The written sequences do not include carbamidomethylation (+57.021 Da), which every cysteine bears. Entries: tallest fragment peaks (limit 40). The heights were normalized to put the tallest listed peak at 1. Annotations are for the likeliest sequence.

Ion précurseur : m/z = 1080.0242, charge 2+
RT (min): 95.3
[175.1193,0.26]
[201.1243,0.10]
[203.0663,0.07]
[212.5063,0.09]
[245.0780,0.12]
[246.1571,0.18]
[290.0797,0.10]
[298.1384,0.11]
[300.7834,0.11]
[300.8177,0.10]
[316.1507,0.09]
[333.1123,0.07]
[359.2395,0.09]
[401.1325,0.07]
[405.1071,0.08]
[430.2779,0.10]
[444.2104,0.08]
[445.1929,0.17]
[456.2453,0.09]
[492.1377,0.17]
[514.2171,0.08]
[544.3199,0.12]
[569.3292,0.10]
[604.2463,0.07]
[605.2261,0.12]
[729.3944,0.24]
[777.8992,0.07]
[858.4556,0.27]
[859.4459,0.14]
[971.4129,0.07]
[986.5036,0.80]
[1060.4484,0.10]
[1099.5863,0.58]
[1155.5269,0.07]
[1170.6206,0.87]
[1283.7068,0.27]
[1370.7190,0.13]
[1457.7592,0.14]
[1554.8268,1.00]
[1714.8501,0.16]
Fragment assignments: 175.1193 is y1, 246.1571 is y2, 359.2395 is y3, 430.2779 is y4, 544.3199 is y5, 729.3944 is y7, 858.4556 is y8, 986.5036 is y9, 1099.5863 is y10, 1170.6206 is y11, 1283.7068 is y12, 1457.7592 is y14, 1554.8268 is y15, 1714.8501 is y16, 201.1243 is b2, 316.1507 is b3, 445.1929 is b4, 605.2261 is b5, 1060.4484 is b10, 298.1384 is b3-H2O, 971.4129 is b9-H2O, 1155.5269 is b11-H2O, 203.0663 is SD internal, 245.0780 is DQ(deam) internal, 290.0797 is Q(deam)C internal, 405.1071 is DQ(deam)C internal, 456.2453 is PSSLA internal, 492.1377 is SDQ(deam)C internal, 569.3292 is PSSLAI internal
Ranked matches:
1) ISDQ(deam)CPSSLAIQENANALAR 99%
Elemental formula: C88H147N27O34S | Error: +0.6 ppm | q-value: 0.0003 | Neutral mass: 2158.034 Da

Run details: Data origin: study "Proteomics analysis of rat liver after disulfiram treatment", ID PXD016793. The sample was sourced from Rattus norvegicus. Sample details: strain: Sprague-Dawley; material: liver; treatment: disulfiram; dose: 100 mg/kg body weight; medium: standard diet; time: 12 weeks. Proteins were proteolysed with trypsin. Peptides were fragmented with HCD and the spectra were recorded on Q Exactive.